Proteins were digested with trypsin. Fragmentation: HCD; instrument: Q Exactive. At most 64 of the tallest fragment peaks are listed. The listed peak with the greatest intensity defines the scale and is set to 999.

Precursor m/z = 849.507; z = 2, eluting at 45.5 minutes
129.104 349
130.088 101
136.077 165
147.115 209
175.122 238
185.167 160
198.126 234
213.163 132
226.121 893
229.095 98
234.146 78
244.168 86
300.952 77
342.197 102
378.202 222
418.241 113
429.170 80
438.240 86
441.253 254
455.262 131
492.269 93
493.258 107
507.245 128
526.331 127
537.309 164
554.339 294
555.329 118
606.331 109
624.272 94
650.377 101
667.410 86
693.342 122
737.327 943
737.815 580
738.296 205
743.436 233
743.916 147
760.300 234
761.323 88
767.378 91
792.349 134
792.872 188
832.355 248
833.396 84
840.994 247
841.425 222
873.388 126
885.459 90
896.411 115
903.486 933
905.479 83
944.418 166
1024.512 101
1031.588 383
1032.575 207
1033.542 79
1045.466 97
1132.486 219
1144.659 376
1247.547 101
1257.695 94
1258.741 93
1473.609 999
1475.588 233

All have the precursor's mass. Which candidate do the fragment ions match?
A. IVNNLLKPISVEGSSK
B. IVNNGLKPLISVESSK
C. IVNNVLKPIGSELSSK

A, sequence IVNNLLKPISVEGSSK. Per candidate, the matched b and y ions number 12 for A, 4 for B and 4 for C.

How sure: confident, 99%
Marked peaks: 147.115 y1; 234.146 y2; 378.202 y4; 507.245 y5; 693.342 y7; 903.486 y9; 1031.588 y10; 1144.659 y11; 743.436 y14(2+); 213.163 b2; 441.253 b4; 554.339 b5; 667.410 b6; 129.104 y1-H2O; 130.088 y1-NH3; 885.459 y9-H2O; 537.309 b5-NH3; 650.377 b6-NH3; 185.167 a2; 840.994 p-NH3(2+); 455.262 internal-NNLL